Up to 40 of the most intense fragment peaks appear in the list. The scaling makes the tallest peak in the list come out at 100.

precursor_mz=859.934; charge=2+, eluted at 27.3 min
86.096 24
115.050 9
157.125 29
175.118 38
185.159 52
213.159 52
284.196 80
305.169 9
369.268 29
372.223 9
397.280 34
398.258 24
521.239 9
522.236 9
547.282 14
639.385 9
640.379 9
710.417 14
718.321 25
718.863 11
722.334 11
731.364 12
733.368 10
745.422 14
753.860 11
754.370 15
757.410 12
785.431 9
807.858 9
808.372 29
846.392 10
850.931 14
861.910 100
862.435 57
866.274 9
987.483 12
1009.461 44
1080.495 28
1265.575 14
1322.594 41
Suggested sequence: IVAIGGQAYDANELER (very strong)
Formula: C74H119N21O26 | Matched intensity: 46% | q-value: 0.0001 | Protein: Large ribosomal subunit protein uL10 (rplJ, G4STN0) | Order taken from the database: I1-V2, G6-Q7, A11-E15
Identified fragments: Imm-L/I = 86.096 | int. GG = 115.050 | y1 = 175.118 | b2 = 213.159 | b3 = 284.196 | b4 = 397.280 | b7 = 639.385 | b8 = 710.417 | y6 = 731.364 | y14++ = 753.860 | y7 = 846.392 | prec-H2O++ = 850.931 | y8 = 1009.461 | y9 = 1080.495 | y11 = 1265.575 | y12 = 1322.594

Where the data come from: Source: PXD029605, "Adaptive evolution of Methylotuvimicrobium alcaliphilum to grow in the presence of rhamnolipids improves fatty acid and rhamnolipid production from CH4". Taxon: Methylotuvimicrobium alcaliphilum 20Z. Batch cultures in 10 ml Pi medium (3% NaCl) under methane:air at 30°C; cells harvested at 24 and 48 h, stored at −80°C; whole-proteome digestion and LC-MS/MS per published protocol; label-free NSAF quantification. Recorded for this sample: material: cells; medium: Pi medium with methane. The digesting enzyme was trypsin. What were the spectra measured on? 6550 iFunnel Q-TOF LC/MS.